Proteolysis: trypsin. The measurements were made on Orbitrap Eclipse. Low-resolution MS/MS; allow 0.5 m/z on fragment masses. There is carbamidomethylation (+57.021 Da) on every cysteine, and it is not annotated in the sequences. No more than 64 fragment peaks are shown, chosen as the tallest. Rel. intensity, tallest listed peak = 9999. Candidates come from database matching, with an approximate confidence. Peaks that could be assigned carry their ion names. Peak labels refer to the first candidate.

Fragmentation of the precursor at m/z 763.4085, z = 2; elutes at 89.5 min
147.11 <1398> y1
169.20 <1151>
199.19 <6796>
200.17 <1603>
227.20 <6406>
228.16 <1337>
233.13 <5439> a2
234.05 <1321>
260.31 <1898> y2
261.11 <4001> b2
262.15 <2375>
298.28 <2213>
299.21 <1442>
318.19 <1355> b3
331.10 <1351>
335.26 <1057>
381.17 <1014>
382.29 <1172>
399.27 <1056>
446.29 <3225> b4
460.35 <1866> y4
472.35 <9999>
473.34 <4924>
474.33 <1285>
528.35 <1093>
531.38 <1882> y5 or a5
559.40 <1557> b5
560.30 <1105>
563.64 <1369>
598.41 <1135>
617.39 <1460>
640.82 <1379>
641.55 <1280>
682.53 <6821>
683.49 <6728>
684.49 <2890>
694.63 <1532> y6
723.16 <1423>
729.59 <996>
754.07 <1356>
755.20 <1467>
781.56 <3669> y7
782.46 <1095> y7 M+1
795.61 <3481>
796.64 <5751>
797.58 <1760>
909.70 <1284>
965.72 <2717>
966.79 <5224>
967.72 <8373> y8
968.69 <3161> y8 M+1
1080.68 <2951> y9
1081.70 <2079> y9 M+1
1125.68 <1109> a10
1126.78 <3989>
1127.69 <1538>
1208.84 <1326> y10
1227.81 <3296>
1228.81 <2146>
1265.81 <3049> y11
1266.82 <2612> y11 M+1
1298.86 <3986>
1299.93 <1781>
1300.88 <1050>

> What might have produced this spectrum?
M[+15.9949]LGQIWSYASILK
How sure: secure, 99%

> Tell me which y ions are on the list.
y1, y2, y4, y6, y7, y8, y9, y10 and y11.

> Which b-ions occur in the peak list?
b2, b3, b4 and b5.

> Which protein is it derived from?
Calmodulin (TGME49_226040, A0A125YWI5), residues 34 to 46.

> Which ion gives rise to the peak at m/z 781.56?
m/z 781.56 represents y7, namely the last 7 residues (SYASILK), charge 1+.